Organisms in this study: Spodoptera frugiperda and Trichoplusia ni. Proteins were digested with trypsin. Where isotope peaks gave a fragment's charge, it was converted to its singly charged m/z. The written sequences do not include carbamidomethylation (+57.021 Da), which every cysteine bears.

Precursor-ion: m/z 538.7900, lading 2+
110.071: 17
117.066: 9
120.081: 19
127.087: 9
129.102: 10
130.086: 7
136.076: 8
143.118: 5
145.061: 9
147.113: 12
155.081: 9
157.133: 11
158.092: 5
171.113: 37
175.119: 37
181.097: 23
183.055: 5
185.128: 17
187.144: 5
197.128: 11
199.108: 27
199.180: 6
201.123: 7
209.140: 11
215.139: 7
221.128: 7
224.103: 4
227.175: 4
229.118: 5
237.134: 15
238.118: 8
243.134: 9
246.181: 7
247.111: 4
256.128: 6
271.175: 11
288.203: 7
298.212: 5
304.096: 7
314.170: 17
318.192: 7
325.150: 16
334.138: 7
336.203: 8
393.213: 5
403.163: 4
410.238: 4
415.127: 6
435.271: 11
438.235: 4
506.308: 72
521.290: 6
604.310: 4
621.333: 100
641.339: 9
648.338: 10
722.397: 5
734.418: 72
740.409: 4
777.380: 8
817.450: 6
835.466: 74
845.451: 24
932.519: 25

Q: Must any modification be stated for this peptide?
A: No modifications to list.

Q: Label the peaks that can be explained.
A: 175.119 = y1 +R; 288.203 = y2 +L; 435.271 = y3 +F; 506.308 = y4 +A; 621.333 = y5 +D; 734.418 = y6 +L; 835.466 = y7 +T; 932.519 = y8 +P; 145.061 = b2 +SG; 158.092 = y1-NH3; 271.175 = y2-NH3; 604.310 = y5-NH3; 817.450 = y7-H2O; 224.103 = b3-H2O; 325.150 = b4-H2O; 438.235 = b5-H2O; 117.066 = a2; 127.087 = internal-GP-CO; 155.081 = internal-GP; 171.113 = internal-PT-CO; 181.097 = internal-PT-H2O; 187.144 = internal-TL-CO; 197.128 = internal-TL-H2O; 199.108 = internal-PT; 201.123 = internal-LD-CO; 215.139 = internal-TL; 229.118 = internal-LD; 238.118 = internal-GPT-H2O; 256.128 = internal-GPT; 334.138 = internal-DAF; 120.081 = F immonium

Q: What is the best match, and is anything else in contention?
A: SGPTLDAFLR (0.99)